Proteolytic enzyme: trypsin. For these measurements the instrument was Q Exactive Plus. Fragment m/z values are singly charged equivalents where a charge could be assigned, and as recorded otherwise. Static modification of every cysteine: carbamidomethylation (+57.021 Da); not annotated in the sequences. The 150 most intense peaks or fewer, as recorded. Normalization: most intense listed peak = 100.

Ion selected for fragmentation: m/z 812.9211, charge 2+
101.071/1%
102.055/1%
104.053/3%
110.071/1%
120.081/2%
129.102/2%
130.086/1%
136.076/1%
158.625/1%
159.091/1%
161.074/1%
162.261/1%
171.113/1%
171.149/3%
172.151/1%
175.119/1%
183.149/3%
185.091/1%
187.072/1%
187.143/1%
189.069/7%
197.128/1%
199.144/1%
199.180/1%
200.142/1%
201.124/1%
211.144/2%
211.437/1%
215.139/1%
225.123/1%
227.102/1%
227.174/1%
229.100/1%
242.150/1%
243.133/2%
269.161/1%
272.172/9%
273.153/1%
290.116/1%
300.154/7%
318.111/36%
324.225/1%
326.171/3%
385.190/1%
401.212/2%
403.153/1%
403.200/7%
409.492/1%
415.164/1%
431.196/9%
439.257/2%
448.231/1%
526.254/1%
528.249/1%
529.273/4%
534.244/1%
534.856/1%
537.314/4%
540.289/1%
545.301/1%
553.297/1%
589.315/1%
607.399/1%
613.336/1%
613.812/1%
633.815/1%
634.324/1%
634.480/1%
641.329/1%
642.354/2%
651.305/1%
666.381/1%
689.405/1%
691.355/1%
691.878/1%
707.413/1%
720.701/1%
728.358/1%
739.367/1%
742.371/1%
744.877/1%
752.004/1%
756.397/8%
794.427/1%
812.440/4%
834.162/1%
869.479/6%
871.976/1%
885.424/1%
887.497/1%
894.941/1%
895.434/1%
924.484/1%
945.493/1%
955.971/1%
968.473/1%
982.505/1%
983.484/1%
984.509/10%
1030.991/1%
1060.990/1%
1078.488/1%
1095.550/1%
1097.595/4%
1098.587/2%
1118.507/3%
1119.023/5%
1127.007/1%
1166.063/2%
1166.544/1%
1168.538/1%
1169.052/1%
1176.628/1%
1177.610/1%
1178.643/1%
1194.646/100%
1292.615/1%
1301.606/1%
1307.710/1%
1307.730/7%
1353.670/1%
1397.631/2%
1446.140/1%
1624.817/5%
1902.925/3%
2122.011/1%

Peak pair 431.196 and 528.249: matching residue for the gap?
Here the gap is 97.053, a match for proline (P) with its residue mass of 97.053.

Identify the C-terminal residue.
Arginine, i.e. R.

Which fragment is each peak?
175.119: y1
272.172: y2
401.212: y3
529.273: y4
642.354: y5
756.397: y6
869.479: y7
984.509: y8
1097.595: y9
1194.646: y10
1307.730: y11
189.069: b2
318.111: b3
431.196: b4
528.249: b5
641.329: b6
983.484: b9
1353.670: b12
739.367: y6-NH3
540.289: y9-H2O++
1176.628: y10-H2O
1177.610: y10-NH3
589.315: y10-NH3++
161.074: a2
290.116: a3
403.200: a4
613.336: a6
183.149: int(LP-CO)
187.072: int(GE)
211.144: int(LP)
215.139: int(EL-CO)
225.123: int(EL-H2O)
227.102: int(EP)
242.150: int(IQ)
243.133: int(EL)
300.154: int(GEL)
326.171: int(PLD)
439.257: int(LPLD)
553.297: int(PLDIN)
666.381: int(PLDINI)
101.071: immonium Q
102.055: immonium E
104.053: immonium M

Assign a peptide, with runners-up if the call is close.
1) MGELPLDINIQEPR	confident

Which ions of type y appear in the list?
y1, y2, y3, y4, y5, y6, y7, y8, y9, y10 and y11.

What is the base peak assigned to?
m/z 1194.646 is y10: the last 10 residues (PLDINIQEPR), charge 1+.

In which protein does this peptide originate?
Sideroflexin-3 (SFXN3, Q9BWM7), residues 1 to 14.

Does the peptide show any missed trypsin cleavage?
None were missed.